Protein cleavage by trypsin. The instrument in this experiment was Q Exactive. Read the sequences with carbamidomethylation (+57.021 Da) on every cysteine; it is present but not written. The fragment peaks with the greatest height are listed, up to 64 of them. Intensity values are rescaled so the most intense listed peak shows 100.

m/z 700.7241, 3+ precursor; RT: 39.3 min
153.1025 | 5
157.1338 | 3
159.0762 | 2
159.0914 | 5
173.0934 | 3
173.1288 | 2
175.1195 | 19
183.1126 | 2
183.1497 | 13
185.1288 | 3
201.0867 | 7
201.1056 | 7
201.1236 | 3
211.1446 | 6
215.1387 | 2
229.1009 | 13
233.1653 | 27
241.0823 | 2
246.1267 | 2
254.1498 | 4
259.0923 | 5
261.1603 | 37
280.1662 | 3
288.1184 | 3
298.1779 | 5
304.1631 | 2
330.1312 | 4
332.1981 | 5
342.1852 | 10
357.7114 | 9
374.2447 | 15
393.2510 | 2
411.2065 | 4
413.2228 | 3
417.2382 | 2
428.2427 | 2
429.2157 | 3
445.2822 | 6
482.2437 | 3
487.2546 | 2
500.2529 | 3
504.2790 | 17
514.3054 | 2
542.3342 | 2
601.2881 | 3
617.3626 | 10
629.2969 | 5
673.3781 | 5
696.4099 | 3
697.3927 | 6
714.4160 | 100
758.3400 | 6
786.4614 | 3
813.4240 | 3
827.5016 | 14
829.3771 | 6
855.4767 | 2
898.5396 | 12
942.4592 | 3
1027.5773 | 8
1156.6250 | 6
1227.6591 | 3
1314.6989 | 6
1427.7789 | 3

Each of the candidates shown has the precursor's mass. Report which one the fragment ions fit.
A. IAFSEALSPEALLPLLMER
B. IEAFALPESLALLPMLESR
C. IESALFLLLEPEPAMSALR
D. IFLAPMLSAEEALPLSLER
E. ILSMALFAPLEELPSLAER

Choose D, IFLAPMLSAEEALPLSLER.

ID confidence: 99%
Matched peaks:
m/z 714.4160: y6
m/z 261.1603: b2
m/z 233.1653: a2
m/z 175.1195: y1
m/z 504.2790: y4
m/z 374.2447: b3
m/z 827.5016: y7
m/z 229.1009: internal-PM
m/z 183.1497: internal-LP-CO
m/z 898.5396: y8
m/z 617.3626: y5
m/z 342.1852: internal-PML
m/z 357.7114: y6++
m/z 1027.5773: y9
m/z 201.0867: internal-AE
m/z 201.1056: internal-PM-CO
m/z 697.3927: y6-NH3
m/z 1156.6250: y10
m/z 445.2822: b4
m/z 211.1446: internal-LP
m/z 1314.6989: y12
m/z 298.1779: internal-PLS
m/z 629.2969: internal-PMLSAE
m/z 259.0923: internal-EE
m/z 332.1981: internal-FLA
m/z 673.3781: b6
m/z 330.1312: internal-AEE
m/z 1227.6591: y11
m/z 413.2228: internal-LAPM
m/z 201.1236: internal-LS
m/z 786.4614: b7
m/z 288.1184: internal-SAE
m/z 500.2529: internal-PMLSA
m/z 429.2157: internal-PMLS
m/z 696.4099: y6-H2O
m/z 185.1288: internal-LA
m/z 173.0934: internal-AE-CO
m/z 280.1662: internal-PLS-H2O
m/z 157.1338: internal-LA-CO
m/z 1427.7789: y13
m/z 159.0762: internal-SA
m/z 173.1288: internal-LS-CO
m/z 487.2546: y4-NH3
m/z 241.0823: internal-EE-H2O
m/z 304.1631: y2
m/z 855.4767: b8-H2O
m/z 183.1126: internal-LS-H2O
m/z 542.3342: b5